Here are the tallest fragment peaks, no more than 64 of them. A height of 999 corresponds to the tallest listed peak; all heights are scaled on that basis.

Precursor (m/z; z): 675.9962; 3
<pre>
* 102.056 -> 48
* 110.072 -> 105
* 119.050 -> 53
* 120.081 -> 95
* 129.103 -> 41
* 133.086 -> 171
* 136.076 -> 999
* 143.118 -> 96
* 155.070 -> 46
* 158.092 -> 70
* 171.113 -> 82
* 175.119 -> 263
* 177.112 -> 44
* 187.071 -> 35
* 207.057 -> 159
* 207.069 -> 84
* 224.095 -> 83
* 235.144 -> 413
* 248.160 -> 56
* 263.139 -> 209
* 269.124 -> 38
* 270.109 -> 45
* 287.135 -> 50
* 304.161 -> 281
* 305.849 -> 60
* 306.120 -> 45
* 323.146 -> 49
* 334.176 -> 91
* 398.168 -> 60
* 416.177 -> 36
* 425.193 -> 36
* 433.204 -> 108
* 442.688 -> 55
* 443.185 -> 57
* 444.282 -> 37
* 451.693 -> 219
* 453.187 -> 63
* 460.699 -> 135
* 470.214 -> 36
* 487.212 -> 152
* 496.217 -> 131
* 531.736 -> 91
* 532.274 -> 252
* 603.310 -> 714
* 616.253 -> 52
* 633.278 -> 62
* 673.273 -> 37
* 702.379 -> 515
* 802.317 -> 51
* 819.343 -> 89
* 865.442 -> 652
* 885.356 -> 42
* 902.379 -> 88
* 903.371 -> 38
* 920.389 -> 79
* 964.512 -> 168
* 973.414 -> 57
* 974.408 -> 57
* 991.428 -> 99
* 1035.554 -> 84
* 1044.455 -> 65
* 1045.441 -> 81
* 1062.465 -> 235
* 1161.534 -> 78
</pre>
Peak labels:
175.12	y(1)
304.16	y(2)
433.20	y(3)
532.27	y(4)
603.31	y(5)
702.38	y(6)
865.44	y(7)
964.51	y(8)
1035.55	y(9)
323.15	b(3)
470.21	b(4)
633.28	b(5)
819.34	b(7)
920.39	b(8)
460.70	b(8)^2
991.43	b(9)
496.22	b(9)^2
1062.47	b(10)
531.74	b(10)^2
1161.53	b(11)
287.14	y(2)-17
416.18	y(3)-17
306.12	b(3)-17
453.19	b(4)-17
616.25	b(5)-17
673.27	b(6)-17
802.32	b(7)-17
902.38	b(8)-18
903.37	b(8)-17
451.69	b(8)-18^2
973.41	b(9)-18
974.41	b(9)-17
487.21	b(9)-18^2
1044.46	b(10)-18
1045.44	b(10)-17
158.09	a(2)
143.12	int AV-28
171.11	int AV
187.07	int GE
235.14	int VY-28
263.14	int VY
334.18	int AVY
102.06	E immonium
110.07	H immonium
120.08	F immonium
136.08	Y immonium
Candidate: QGHFYGETAAVYVAVEER
Reliability: confident
Intensity explained: 86% | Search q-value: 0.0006 | Precursor neutral mass: 2024.967 Da | Order not shown by the fragments: Q1-H3, G6-E7

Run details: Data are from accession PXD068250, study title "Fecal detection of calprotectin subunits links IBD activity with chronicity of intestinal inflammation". The material is from Homo sapiens. Enzymatic digestion was performed using trypsin. Fragment spectra were generated by HCD and measured on Orbitrap Eclipse.